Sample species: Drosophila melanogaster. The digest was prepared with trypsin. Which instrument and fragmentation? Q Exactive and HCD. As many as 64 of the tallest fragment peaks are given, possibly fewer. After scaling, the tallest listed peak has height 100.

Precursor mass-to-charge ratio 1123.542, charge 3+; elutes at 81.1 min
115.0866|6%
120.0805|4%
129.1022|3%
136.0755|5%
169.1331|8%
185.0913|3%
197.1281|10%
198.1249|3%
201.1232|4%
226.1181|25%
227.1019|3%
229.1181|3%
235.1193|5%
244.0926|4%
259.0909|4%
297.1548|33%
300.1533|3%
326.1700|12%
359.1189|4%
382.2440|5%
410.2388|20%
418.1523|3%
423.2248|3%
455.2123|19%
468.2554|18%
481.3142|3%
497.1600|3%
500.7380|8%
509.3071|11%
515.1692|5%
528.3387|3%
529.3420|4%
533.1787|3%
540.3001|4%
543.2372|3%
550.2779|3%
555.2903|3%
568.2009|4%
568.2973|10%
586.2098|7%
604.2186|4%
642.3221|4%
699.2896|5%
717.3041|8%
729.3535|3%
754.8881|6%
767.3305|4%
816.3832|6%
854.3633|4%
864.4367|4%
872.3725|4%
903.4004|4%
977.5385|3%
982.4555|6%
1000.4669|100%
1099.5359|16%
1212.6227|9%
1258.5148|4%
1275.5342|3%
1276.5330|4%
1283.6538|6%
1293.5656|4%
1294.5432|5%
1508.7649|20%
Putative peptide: SSDGADALFNDSLPVEELPQALVPSSSSSPHSK
Match confidence: 99%
Chemical formula: C144H226N38O55
Calculated mass: 3367.6056 Da
Protein match: IP09819p (Dmel\CG15602, Q4QQ70)
Position in protein: 89-121
Observed mass: 3367.604 Da
Assigned peaks: 120.08 (imm. F) | 129.10 (y1-H2O) | 169.13 (int(PV-CO)) | 185.09 (int(PS)) | 197.13 (int(PV)) | 201.12 (int(SL)) | 226.12 (y4-NH3 2+) | 229.12 (int(VE)) | 235.12 (int(PH)) | 244.09 (int(DGA)) | 259.09 (int(EE)) | 297.15 (int(PQA)) | 300.15 (int(DAL)) | 326.17 (int(PVE)) | 359.12 (int(DGAD)) | 410.24 (int(LPQA)) | 418.15 (b5) | 455.21 (int(PVEE)) | 468.26 (y4) | 500.74 (y10 2+) | 509.31 (int(PQALV)) | 515.17 (b6-H2O) | 533.18 (b6) | 550.28 (y11 2+) | 555.29 (y5) | 568.30 (int(PVEEL)) | 586.21 (b7-H2O) | 604.22 (b7) | 642.32 (y6) | 699.29 (b8-H2O) | 717.30 (b8) | 729.35 (y7) | 754.89 (y15 2+) | 816.38 (y8) | 982.46 (y10-H2O) | 1000.47 (y10) | 1099.54 (y11) | 1212.62 (y12) | 1275.53 (b13-H2O) | 1276.53 (b13-NH3) | 1283.65 (y13) | 1293.57 (b13) | 1508.76 (y15)